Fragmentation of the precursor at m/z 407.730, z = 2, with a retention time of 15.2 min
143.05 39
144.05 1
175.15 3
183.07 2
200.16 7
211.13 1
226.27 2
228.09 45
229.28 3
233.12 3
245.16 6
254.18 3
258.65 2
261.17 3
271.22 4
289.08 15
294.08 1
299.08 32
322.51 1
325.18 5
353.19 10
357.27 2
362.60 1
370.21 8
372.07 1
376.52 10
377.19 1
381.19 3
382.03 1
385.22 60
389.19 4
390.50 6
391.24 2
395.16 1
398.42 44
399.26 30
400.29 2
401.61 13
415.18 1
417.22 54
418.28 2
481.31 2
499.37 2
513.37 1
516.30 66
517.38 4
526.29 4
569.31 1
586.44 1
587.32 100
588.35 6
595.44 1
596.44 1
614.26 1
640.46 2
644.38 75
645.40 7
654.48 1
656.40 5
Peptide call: [+57.0215]-LGAVQNR (prob. 85%); none of these (prob. 15%)
Chemical formula: C33H59N13O11
Theoretical neutral mass: 813.4457 Da
Share of listed intensity explained: 65%
Backbone bonds with an ion: 6 of 6
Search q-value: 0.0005
Neutral mass: 813.445 Da
What each peak is: 587.32 = y5; 644.38 = y6; 516.30 = y4; 417.22 = y3; 228.09 = b2; 143.05 = a1; 299.08 = b3; 289.08 = y2; 370.21 = a4; 200.16 = a2; 645.40 = y6 M+1; 588.35 = y5 M+1; 526.29 = b5; 517.38 = y4 M+1; 175.15 = y1; 418.28 = y3 M+1

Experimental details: The sample originates from Bacillus subtilis subsp. subtilis str. 168. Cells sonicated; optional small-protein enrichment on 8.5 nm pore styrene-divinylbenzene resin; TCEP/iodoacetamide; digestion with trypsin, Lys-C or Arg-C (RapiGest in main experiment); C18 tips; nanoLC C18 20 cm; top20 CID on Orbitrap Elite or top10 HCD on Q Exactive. Sample conditions: strain: 168 trp+; material: cells; extract: trypsin digest; method: LTQ Orbitrap Elite, CID. The proteins had been digested by trypsin. Frag. method: CID. MS2 resolution: low (0.5 m/z tolerance).